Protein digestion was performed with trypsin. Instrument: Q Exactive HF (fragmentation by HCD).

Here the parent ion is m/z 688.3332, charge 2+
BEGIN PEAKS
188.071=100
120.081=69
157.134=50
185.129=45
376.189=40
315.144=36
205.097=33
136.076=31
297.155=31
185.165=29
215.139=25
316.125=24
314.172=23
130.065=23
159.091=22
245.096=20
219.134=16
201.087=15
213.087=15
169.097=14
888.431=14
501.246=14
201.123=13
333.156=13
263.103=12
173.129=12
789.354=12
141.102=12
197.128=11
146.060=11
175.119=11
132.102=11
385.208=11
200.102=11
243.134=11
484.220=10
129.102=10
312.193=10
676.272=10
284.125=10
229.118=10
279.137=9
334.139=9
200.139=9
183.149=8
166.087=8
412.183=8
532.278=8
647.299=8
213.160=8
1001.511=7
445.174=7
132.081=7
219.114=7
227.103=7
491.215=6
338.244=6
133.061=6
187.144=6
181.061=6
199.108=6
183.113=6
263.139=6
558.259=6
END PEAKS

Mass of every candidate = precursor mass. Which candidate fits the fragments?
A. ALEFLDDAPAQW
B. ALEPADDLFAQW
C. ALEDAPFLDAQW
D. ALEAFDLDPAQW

Answer: D
Matched b and y fragment ions: 5 for A, 4 for B, 4 for C and 8 for D.

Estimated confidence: high
Peak annotations:
- 120.081: imm(F)
- 157.134: a2
- 185.129: b2
- 376.189: FDL internal
- 315.144: y2-18
- 205.097: y1
- 297.155: PAQ internal
- 316.125: y2-17
- 314.172: b3
- 159.091: imm(W)
- 501.246: y4
- 333.156: y2
- 385.208: b4
- 484.220: y4-17
- 284.125: DPA internal
- 334.139: AFD internal
- 412.183: DPAQ internal
- 532.278: b5
- 647.299: b6
- 491.215: FDLD internal